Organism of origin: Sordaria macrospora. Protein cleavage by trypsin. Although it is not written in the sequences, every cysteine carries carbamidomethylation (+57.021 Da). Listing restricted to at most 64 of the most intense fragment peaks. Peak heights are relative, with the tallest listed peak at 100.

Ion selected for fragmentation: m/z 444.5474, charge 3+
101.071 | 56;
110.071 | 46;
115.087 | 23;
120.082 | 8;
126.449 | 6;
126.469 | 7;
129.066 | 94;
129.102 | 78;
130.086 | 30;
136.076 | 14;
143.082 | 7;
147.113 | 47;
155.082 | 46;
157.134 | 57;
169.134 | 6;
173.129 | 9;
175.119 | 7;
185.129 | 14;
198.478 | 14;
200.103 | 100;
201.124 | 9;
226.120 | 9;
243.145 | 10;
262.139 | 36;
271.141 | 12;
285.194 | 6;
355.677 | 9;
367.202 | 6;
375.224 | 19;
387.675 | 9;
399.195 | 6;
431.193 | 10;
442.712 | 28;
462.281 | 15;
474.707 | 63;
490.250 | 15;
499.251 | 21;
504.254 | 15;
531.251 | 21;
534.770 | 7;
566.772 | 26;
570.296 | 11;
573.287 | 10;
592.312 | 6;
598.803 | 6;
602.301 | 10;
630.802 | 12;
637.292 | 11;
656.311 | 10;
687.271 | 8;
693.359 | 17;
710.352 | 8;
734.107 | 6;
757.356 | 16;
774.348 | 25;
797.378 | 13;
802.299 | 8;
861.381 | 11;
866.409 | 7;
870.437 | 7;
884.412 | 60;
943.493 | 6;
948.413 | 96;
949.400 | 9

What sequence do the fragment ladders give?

From precursor m/z 444.5474 and charge 3+, the neutral mass comes to 1330.620 Da.

Start at 19.018 (water plus a proton) and follow the y series from the C-terminus:
y1 147.113: +128.095 = K
y2 262.139: +115.026 = D
y3 375.224: +113.085 = L/I
y4 490.250: +115.026 = D
y5 637.292: +147.042 = M(+15.99)
y6 774.348: +137.056 = H
y7 861.381: +87.033 = S
y8 948.413: +87.032 = S
Difference between MH+ and the last y ion: 383.21 = a gap of unknown composition

Here is the b series, read from the N-terminus and starting from a proton (1.007):
b ion 129.066: +128.059 = possibly Q, or A + G
b ion 200.103: +71.037 = A
b ion 271.141: +71.038 = A

From b 271.141, y 948.413 and the neutral mass: 113.08 = L/I

These singly charged ions give only part of the sequence: [128.059 Da]AALSSHM[+15.9949]DLDK. Each L may be isoleucine.

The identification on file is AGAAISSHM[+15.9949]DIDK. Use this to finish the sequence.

The gap of 128.059 is AG, calculated 128.059.
Calculated mass 1330.619 Da; observed 1330.620 Da.

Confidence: 99%
What each peak is: 101.071 (a2) | 110.071 (imm(H)) | 115.087 (internal-AA-CO) | 129.066 (b2) | 129.102 (y1-H2O) | 130.086 (y1-NH3) | 143.082 (internal-AA) | 147.113 (y1) | 157.134 (internal-AI-CO) | 173.129 (internal-IS-CO) | 185.129 (internal-AI) | 200.103 (b3) | 201.124 (internal-IS) | 243.145 (a4) | 262.139 (y2) | 271.141 (b4) | 355.677 (y6-CH4SO^2) | 375.224 (y3) | 387.675 (y6^2) | 399.195 (y7-CH4SO^2) | 431.193 (y7^2) | 442.712 (y8-CH4SO^2) | 474.707 (y8^2) | 490.250 (y4) | 499.251 (y9-CH4SO^2) | 531.251 (y9^2) | 534.770 (y10-CH4SO^2) | 566.772 (y10^2) | 573.287 (y5-CH4SO) | 598.803 (y12-CH4SO^2) | 630.802 (y12^2) | 637.292 (y5) | 710.352 (y6-CH4SO) | 774.348 (y6) | 797.378 (y7-CH4SO) | 861.381 (y7) | 884.412 (y8-CH4SO) | 948.413 (y8)